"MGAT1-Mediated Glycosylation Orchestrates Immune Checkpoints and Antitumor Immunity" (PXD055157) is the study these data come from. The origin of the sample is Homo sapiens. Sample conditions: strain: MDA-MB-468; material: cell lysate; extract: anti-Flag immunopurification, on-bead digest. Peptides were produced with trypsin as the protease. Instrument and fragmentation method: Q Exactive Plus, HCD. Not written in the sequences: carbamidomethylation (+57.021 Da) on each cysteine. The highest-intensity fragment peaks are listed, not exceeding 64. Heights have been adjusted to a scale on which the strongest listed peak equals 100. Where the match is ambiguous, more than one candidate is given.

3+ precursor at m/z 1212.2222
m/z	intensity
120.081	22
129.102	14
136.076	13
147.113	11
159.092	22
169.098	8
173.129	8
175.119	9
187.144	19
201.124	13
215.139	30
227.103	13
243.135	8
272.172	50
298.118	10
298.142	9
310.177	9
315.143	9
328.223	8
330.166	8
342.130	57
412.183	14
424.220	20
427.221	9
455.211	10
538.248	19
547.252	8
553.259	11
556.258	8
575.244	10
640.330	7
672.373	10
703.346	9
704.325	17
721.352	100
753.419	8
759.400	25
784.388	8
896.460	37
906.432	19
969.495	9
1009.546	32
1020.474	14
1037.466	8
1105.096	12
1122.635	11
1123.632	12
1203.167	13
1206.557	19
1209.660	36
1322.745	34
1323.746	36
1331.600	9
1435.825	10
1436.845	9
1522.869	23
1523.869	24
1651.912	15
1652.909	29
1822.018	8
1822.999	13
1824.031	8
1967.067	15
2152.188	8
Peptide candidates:
#1 VSLTCM[+15.9949]ITDFFPEDITVEWQWNGQPAENYK, 0.90
Modifications: oxidation on M6
Elemental formula: C164H236N38O52S2
Matched intensity: 40%
Bonds covered: 10 of 29
Ions assigned:
y1	147.11
y2	310.18
y3	424.22
y4	553.26
y6	721.35
y8	906.43
y9	1020.47
y10	1206.56
b9	1037.47
b11	1331.60
y1-H2O	129.10
y6-H2O	703.35
y6-NH3	704.33
b2-H2O	169.10
internal PAE	298.14
internal ITD	330.17
internal PED	342.13
internal PAEN	412.18
internal PEDI	455.21
internal PEDIT	556.26
internal PAENY	575.24
imm F	120.08
imm Y	136.08
imm W	159.09